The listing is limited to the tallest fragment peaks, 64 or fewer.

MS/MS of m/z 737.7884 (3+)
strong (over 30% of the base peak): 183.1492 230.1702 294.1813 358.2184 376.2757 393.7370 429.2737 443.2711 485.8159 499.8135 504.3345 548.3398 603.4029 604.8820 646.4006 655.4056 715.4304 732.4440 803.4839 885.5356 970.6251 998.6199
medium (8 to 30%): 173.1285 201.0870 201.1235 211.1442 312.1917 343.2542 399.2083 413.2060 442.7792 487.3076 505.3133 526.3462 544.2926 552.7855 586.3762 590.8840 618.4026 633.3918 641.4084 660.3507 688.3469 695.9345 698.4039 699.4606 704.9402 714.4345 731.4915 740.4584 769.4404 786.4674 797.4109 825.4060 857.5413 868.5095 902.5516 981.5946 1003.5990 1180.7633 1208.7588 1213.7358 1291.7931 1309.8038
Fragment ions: 376.2757 y_1+, 499.8135 b_7++, 504.3345 y_2+, 998.6199 b_7+, 803.4839 y_5+, 646.4006 b_10-H2O++, 230.1702 whole tag, 548.3398 b_8++, 603.4029 y_3+, 732.4440 y_4+, 970.6251 a_7+, 358.2184 b_4++, 885.5356 b_6+, 604.8820 b_9++, 443.2711 b_6++, 655.4056 b_10++, 294.1813 PLT-H2O internal, 183.1492 LP-CO internal, 393.7370 b_5++, 715.4304 b_4+, 487.3076 y_2-NH3+, 211.1442 LP internal, 902.5516 y_6+, 1003.5990 y_7+, 786.4674 b_5+, 312.1917 PLT internal, 857.5413 a_6+, 1180.7633 a_9+, 695.9345 b_11-H2O++, 1291.7931 b_10-H2O+, 586.3762 y_3-NH3+, 868.5095 b_6-NH3+, 740.4584 b_12++, 201.1235 TV internal, 714.4345 y_4-H2O+, 173.1285 TV-CO internal, 981.5946 b_7-NH3+, 769.4404 b_5-NH3+, 704.9402 b_11++, 1213.7358 y_9+, 201.0870 AE internal, 698.4039 b_4-NH3+, 1208.7588 b_9+, 1309.8038 b_10+, 343.2542 b_1+
Suggested sequence: [TMT6plex]-LRTDAVLPLTVAEVQK[TMT6plex]
Estimated confidence: 99%
Also possible: -
Monoisotopic mass: 2210.3404 Da
Explained intensity: 83%
Bonds covered: 13 of 15
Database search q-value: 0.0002
Species: Homo sapiens
Neutral mass: 2210.343 Da
Order not shown by the fragments: R2-D4
Probably co-isolated: [TMT6plex]-AQDGSHPLSLQDLIEK[TMT6plex] (3+, m/z 737.08): 544.2926 b_3+, 618.4026 y_3+, 688.3469 b_5+, 731.4915 y_4+, 825.4060 b_6+

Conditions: Biological source: Homo sapiens. Sample conditions: material: lung tissue; clinical group: never-smoker lung adenocarcinoma without EGFR or ALK alteration; extract: tryptic peptides, high-pH reversed-phase fraction, global proteome; fraction: 16. The peptides result from digestion with trypsin. Spectra were recorded on Q Exactive using HCD fragmentation.